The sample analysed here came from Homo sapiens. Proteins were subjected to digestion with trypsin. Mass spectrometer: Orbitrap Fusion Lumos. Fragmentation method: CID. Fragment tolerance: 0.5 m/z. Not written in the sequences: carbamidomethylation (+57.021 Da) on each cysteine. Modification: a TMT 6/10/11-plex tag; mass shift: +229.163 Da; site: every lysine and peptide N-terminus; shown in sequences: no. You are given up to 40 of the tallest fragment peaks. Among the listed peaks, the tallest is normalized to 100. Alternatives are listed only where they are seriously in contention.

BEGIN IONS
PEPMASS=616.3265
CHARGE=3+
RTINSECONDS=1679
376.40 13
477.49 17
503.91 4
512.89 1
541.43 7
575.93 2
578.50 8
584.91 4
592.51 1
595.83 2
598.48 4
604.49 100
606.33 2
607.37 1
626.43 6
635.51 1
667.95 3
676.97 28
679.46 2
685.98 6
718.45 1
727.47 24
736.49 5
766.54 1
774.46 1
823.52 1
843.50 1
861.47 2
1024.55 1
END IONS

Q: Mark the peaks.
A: 376.40 y1, 477.49 y2, 503.91 b8-H2O++, 541.43 b9++, 578.50 y3, 584.91 b10++, 606.33 b4, 607.37 b4 M+1, 626.43 b11-H2O++, 676.97 b12-H2O++, 685.98 b12++, 766.54 y5, 774.46 b6, 861.47 b7, 1024.55 b8

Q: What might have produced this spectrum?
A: M(+15.99)ASAPASYGSTTTK
Posterior probability: 0.99